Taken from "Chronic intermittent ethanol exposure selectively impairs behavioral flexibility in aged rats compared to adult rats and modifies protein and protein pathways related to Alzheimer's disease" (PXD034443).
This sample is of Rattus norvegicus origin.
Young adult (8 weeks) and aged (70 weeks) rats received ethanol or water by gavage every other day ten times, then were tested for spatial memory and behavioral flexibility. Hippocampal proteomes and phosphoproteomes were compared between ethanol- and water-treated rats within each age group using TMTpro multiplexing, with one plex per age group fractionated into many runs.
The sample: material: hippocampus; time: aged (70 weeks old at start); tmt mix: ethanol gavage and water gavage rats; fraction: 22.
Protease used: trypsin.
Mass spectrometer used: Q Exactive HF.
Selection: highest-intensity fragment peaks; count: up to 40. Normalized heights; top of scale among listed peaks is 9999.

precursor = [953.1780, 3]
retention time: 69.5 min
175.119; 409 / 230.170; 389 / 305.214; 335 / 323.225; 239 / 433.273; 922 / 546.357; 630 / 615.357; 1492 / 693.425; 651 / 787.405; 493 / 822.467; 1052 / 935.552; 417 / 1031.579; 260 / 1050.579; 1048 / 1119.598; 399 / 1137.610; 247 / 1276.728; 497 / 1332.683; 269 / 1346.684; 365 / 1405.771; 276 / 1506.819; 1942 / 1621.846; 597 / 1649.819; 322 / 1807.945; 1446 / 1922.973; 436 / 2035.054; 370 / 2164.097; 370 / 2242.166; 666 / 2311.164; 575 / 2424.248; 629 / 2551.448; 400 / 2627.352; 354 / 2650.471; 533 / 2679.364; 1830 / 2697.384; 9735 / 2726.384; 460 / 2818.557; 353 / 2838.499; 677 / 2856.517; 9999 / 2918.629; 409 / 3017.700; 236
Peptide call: [TMTpro]-QLFEIDSVDTEGK[TMTpro]GDIQQAR, probability 99%
Modified residues: a TMTpro tag on the N-terminus and a TMTpro tag on K13; Molecular formula: C111[13C]14H203N29[15N]4O42; Bonds covered: 14 of 19; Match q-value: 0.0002; Source protein: BAG family molecular chaperone regulator 5 (Bag5, Q5QJC9); Protein positions: 49-68; Species: Rattus norvegicus
Peak assignments: 175.119 (y(1) +R), 615.357 (y(5)), 787.405 (y(7) +GD), 1276.728 (y(9) +GK[TMTpro]), 1405.771 (y(10) +E), 1506.819 (y(11) +T), 1621.846 (y(12) +D), 1807.945 (y(14) +SV), 1922.973 (y(15) +D), 433.273 (b(1) +[TMTpro]-Q), 546.357 (b(2) +L), 693.425 (b(3) +F), 822.467 (b(4) +E), 935.552 (b(5) +I), 1050.579 (b(6) +D), 1137.610 (b(7) +S), 1119.598 (b(7)-18), 305.214 (cleaved tag)